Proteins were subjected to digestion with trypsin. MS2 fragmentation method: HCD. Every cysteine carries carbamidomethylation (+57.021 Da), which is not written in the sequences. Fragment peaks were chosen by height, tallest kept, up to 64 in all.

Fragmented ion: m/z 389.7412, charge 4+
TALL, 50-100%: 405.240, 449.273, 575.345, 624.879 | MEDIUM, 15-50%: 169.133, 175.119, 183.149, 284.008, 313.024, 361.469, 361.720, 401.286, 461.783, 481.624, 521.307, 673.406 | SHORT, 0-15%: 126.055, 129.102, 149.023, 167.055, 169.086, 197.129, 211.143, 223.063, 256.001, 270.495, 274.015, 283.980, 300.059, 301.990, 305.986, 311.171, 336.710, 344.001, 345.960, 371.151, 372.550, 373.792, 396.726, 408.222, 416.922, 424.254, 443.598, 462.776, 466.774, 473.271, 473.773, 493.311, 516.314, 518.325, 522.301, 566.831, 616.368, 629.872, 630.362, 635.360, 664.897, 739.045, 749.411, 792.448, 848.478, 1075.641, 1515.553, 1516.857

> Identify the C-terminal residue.
The residue is arginine (R).

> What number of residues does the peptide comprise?
Its length is 13 residues.

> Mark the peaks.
[(175.12, "y1"), (401.29, "y3"), (516.31, "y4"), (336.71, "y5^2"), (405.24, "y6^2"), (270.50, "y6^3"), (461.78, "y7^2"), (518.33, "y8^2"), (575.35, "y9^2"), (624.88, "y10^2"), (416.92, "y10^3"), (673.41, "y11^2"), (449.27, "y11^3"), (481.62, "y12^3"), (361.47, "y12^4"), (211.14, "b2"), (521.31, "b5"), (792.45, "y6-NH3"), (396.73, "y6-NH3^2"), (566.83, "y9-NH3^2"), (616.37, "y10-NH3^2"), (664.90, "y11-NH3^2"), (183.15, "a2"), (493.31, "a5"), (169.13, "int PV-CO"), (197.13, "int PV"), (311.17, "int PVN"), (408.22, "int PPVN"), (424.25, "int PVNL"), (361.72, "y12^4 M+1")]

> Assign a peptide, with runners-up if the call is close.
LPPVNLIHRDILR, 99%